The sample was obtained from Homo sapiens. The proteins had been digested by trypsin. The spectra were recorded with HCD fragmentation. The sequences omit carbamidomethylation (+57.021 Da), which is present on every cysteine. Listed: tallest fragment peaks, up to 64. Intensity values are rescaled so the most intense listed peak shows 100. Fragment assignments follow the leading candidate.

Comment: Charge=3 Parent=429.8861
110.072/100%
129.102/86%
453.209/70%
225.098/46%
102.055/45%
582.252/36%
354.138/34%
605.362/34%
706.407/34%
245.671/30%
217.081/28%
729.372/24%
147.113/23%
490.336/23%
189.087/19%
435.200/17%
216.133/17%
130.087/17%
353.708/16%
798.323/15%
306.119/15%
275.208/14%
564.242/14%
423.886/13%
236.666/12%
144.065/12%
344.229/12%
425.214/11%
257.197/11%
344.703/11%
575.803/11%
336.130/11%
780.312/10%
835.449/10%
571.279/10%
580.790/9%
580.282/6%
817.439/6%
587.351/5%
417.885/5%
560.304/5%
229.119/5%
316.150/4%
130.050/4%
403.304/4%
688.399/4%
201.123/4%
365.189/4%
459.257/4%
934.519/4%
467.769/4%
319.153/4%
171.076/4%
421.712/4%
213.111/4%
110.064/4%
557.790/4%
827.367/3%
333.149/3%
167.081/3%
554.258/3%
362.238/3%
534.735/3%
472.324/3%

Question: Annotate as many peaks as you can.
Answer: 147.113 is y1; 275.208 is y2; 403.304 is y3; 490.336 is y4; 245.671 is y4++; 605.362 is y5; 706.407 is y6; 353.708 is y6++; 835.449 is y7; 934.519 is y8; 467.769 is y8++; 575.803 is y10++; 225.098 is b2; 354.138 is b3; 453.209 is b4; 582.252 is b5; 798.323 is b7; 571.279 is b10++; 129.102 is y1-H2O; 130.087 is y1-NH3; 257.197 is y2-H2O; 472.324 is y4-H2O; 236.666 is y4-H2O++; 587.351 is y5-H2O; 688.399 is y6-H2O; 344.703 is y6-H2O++; 817.439 is y7-H2O; 459.257 is y8-NH3++; 336.130 is b3-H2O; 435.200 is b4-H2O; 564.242 is b5-H2O; 333.149 is b6-H2O++; 780.312 is b7-H2O; 425.214 is a4; 554.258 is a5; 423.886 is precursor-H2O+++; 189.087 is internal-SE-CO; 201.123 is internal-EV-CO; 216.133 is internal-SK; 217.081 is internal-SE; 229.119 is internal-EV; 316.150 is internal-SEV; 344.229 is internal-SKK; 102.055 is imm E; 110.072 is imm H

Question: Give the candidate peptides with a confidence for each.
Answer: HSEVETDSKKK
Estimated probability: 90%